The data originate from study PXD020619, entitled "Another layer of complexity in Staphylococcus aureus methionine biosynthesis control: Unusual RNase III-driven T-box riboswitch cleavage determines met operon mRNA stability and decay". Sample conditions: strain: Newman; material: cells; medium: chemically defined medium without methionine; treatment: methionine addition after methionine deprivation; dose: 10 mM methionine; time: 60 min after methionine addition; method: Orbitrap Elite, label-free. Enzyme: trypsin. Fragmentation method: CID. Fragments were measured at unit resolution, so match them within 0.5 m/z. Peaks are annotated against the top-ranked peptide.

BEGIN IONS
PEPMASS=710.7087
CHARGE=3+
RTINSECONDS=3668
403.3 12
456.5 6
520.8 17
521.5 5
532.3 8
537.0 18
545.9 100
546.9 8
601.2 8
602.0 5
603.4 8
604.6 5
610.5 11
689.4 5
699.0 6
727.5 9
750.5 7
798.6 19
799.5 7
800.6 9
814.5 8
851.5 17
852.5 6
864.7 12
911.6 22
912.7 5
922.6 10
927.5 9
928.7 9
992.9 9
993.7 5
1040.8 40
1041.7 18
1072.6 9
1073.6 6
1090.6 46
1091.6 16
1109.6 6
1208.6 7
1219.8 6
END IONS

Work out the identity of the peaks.
403.3 = y4 | 532.3 = y5 | 603.4 = y6 | 750.5 = y7 | 851.5 = y8 | 922.6 = y9 | 1090.6 = y11 | 545.9 = y11^2 | 610.5 = y12^2 | 727.5 = b7 | 798.6 = b8 | 911.6 = b9 | 456.5 = b9^2 | 1040.8 = b10 | 520.8 = b10^2 | 1208.6 = b12 | 864.7 = b17^2 | 992.9 = b20^2 | 1072.6 = y11-18 | 537.0 = y11-18^2 | 799.5 = b8 iso1 | 852.5 = y8 iso1 | 912.7 = b9 iso1 | 1041.7 = b10 iso1 | 1073.6 = y11-18 iso1 | 1091.6 = y11 iso1

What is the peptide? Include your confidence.
1. ILKDSGLAIEPAATM[Oxidation]AEGAQK, 99%

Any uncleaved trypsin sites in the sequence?
Yes, 1; the enzyme did not cut after K3.

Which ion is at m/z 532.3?
At m/z 532.3: y5, corresponding to the last 5 residues (EGAQK), charge 1+.

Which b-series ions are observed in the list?
b7, b8, b9, b10, b12, b17 and b20.